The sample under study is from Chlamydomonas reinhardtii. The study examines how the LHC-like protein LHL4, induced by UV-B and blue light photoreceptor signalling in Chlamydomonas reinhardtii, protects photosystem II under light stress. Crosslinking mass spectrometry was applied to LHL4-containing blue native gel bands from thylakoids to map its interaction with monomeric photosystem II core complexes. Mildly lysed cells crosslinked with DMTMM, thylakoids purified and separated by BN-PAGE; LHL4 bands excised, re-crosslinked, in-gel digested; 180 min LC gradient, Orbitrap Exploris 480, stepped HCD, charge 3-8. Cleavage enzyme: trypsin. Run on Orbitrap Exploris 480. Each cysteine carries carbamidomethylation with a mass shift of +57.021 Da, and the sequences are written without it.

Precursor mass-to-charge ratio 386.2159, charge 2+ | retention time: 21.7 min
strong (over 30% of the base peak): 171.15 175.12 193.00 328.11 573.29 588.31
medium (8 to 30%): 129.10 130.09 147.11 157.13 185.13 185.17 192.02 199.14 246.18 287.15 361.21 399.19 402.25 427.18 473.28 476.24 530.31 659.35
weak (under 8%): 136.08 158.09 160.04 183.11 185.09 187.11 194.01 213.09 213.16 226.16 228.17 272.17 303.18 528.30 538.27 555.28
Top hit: VVPDDVK (99%)
PTMs: none
Calculated monoisotopic mass: 770.4174 Da
Error: -0.2 ppm
Matched intensity: 58%
Cleavages seen: 5 of 6
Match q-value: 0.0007
Measured neutral mass: 770.417 Da
Explained peaks:
- y5+, 573.29
- a2+, 171.15
- internal PDD, 328.11
- y2+, 246.18
- y1-H2O+, 129.10
- b2+, 199.14
- y1+, 147.11
- internal VPDD, 427.18
- y5++, 287.15
- y3+, 361.21
- y4+, 476.24
- y1-NH3+, 130.09
- internal PD, 213.09
- y5-H2O+, 555.28
- y2-H2O+, 228.17
- internal PD-CO, 185.09